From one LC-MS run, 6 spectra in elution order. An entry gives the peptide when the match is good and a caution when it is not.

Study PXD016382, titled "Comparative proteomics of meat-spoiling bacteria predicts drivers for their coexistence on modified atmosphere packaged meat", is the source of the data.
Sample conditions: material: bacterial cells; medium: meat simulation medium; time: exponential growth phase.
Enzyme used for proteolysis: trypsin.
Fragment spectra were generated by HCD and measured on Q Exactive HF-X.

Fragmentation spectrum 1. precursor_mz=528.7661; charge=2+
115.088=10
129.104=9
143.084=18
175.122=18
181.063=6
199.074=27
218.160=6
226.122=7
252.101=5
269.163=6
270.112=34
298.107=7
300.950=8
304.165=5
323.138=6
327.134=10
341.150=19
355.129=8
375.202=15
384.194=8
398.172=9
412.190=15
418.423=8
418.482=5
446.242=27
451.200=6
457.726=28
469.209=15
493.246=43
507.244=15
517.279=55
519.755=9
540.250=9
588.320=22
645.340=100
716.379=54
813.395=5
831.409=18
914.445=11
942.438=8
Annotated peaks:
ion	m/z
a2	115.088
b2	143.084
y1	175.122
internal-T(-18.01)D-H2O	181.063
internal-T(-18.01)D	199.074
b3	226.122
internal-AT(-18.01)D-H2O	252.101
internal-AT(-18.01)D	270.112
y2	304.165
b4-H2O	323.138
internal-T(-18.01)DAG	327.134
b4	341.150
y3	375.202
a5	384.194
b5	412.190
y4	446.242
b6-H2O	451.200
y10++	457.726
b6	469.209
y11++	493.246
y5	517.279
precursor-H2O++	519.755
b7	540.250
y6	588.320
y7	645.340
y8	716.379
y9-H2O	813.395
y9	831.409
y10	914.445
Rank 1: AAT(-18.01)DAGAAAAER
Est. probability: 75%
Other possibilities: AATD(-18.01)AGAAAAER 15%
Too few site-determining ions to place the modification firmly.
Protein: BMC domain-containing protein (RAK27_04080, A0AAW9K0D6)

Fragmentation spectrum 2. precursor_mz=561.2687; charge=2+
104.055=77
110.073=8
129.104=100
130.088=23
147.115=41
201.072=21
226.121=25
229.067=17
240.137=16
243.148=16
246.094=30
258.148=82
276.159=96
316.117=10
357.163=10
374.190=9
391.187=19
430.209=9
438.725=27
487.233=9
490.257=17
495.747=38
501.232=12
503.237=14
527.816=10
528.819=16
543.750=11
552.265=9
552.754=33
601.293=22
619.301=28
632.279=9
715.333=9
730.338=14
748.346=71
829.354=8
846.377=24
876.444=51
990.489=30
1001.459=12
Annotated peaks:
ion	m/z
imm. M	104.055
y1-H2O	129.104
y1-NH3	130.088
y1	147.115
b2-NH3	229.067
internal-NK	243.148
b2	246.094
y2-H2O	258.148
y2	276.159
b3-NH3	357.163
b3	374.190
y3	391.187
y7-NH3++	430.209
y7++	438.725
y8-NH3++	487.233
y4	490.257
y8++	495.747
b4	503.237
precursor-H2O++	552.265
precursor-NH3++	552.754
y5-H2O	601.293
y5	619.301
b5	632.279
y6-H2O	730.338
y6	748.346
b7-NH3	829.354
b7	846.377
y7	876.444
y8	990.489
Rank 1: MNKEEVDEK
Est. probability: 99%
Modified residues: none; Backbone bonds with an ion: 8 of 8; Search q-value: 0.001; Protein: Catabolite control protein A (ccpA, A0AAW9K3S8); Cleavage: one end was not made by the enzyme; Order not fixed by the main ion series: none

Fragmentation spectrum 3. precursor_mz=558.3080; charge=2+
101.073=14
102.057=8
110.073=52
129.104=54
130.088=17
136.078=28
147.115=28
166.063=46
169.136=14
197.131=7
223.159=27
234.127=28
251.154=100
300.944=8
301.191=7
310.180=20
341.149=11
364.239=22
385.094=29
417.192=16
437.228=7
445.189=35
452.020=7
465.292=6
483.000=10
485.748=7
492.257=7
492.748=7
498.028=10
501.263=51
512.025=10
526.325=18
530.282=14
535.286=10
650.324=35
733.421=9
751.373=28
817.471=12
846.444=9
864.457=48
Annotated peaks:
ion	m/z
imm. E	102.057
imm. H	110.073
y1-H2O	129.104
y1-NH3	130.088
imm. Y	136.078
y1	147.115
a2	223.159
b2	251.154
y2	310.180
internal-PNE	341.149
b3	364.239
b4	465.292
y8-H2O++	492.257
y8-NH3++	492.748
y8++	501.263
y5	650.324
y6	751.373
y7-H2O	846.444
y7	864.457
Rank 1: IHLTPNEYK with an M+1 precursor
Est. probability: 99%
Modified residues: none; Backbone bonds with an ion: 6 of 8; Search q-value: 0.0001; Protein: Response regulator transcription factor (RAK27_01985, A0AAW9JXL6); Order not fixed by the main ion series: P5-E7

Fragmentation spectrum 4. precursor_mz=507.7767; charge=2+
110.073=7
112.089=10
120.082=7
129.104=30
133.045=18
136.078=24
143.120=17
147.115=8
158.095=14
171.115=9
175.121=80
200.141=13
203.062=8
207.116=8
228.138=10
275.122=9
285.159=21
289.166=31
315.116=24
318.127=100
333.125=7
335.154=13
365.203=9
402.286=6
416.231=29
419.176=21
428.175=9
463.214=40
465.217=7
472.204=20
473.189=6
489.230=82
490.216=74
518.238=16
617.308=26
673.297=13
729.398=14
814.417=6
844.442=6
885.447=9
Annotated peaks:
ion	m/z
imm. R-NH3	112.089
a2	143.120
y1-NH3	158.095
b2	171.115
y1	175.121
b3	285.159
y2	289.166
y4	518.238
y5	617.308
y7	844.442
Rank 1: GLNIVNN(+0.98)NR
Est. probability: 60%
Other possibilities: GLNIVN(+0.98)NNR 25%; GLNIVNNN(+0.98)R 15%
Too few site-determining ions to place the modification firmly.
Protein: HIT family protein (RAK27_15615, A0AAW9KD90)

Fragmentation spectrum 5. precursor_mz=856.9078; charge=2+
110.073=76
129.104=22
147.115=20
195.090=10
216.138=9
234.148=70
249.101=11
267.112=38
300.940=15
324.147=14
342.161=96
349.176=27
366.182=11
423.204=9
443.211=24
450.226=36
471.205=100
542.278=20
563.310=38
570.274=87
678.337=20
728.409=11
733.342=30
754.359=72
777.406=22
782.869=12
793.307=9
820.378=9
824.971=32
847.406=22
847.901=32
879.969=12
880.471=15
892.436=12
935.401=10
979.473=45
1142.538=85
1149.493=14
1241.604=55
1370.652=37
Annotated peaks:
ion	m/z
imm. H	110.073
y1-H2O	129.104
y1	147.115
internal-GH	195.090
y2-H2O	216.138
y2	234.148
internal-HE-H2O	249.101
internal-HE	267.112
b3-H2O	324.147
b3	342.161
y3	349.176
internal-HEV	366.182
internal-GHEV	423.204
a4	443.211
y4	450.226
b4	471.205
a5	542.278
y5	563.310
b5	570.274
y6	678.337
b6	733.342
y13++	754.359
y7	777.406
y14++	782.869
b7	820.378
precursor-H2O++	847.406
precursor-H2O++ M+1	847.901
y8	892.436
b8	935.401
y9	979.473
y10	1142.538
b10	1149.493
y11	1241.604
y12	1370.652
Rank 1: FGHEVYSDVDLTDSK with an M+1 precursor
Est. probability: 99%
Modified residues: none; Backbone bonds with an ion: 14 of 14; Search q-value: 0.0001; Protein: Putative tRNA (cytidine(34)-2'-O)-methyltransferase (trmL, A0AAW9JU28); Order not fixed by the main ion series: none

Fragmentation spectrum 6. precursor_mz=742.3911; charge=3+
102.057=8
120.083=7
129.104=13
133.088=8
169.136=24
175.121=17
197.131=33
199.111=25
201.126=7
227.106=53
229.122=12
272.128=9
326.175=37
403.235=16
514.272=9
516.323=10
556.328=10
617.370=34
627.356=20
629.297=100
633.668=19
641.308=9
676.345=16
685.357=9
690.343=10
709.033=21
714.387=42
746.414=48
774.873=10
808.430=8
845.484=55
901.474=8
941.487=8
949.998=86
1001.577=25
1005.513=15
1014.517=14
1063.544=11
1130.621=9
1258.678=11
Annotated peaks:
ion	m/z
imm. E	102.057
a2	169.136
y1	175.121
b2	197.131
internal-PE-CO	199.111
internal-VE-CO	201.126
internal-PE	227.106
internal-VE	229.122
b3	326.175
y3	403.235
y4	516.323
y5	617.370
y17+++	633.668
b13++	690.343
y19+++	709.033
y6	746.414
y15++	808.430
y7	845.484
y16++	901.474
y17-NH3++	941.487
y17++	949.998
y9	1001.577
y18-H2O++	1005.513
y18++	1014.517
y10	1130.621
y12	1258.678
Rank 1: VPEPWNDKGAEGVVETIVER with an M+1 precursor
Est. probability: 99%
Modified residues: none; Backbone bonds with an ion: 14 of 19; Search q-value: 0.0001; Protein: Ribonuclease R (rnr, A0AAW9JXW4); Order not fixed by the main ion series: N6-K8, G9-A10, G12-V13, V18-E19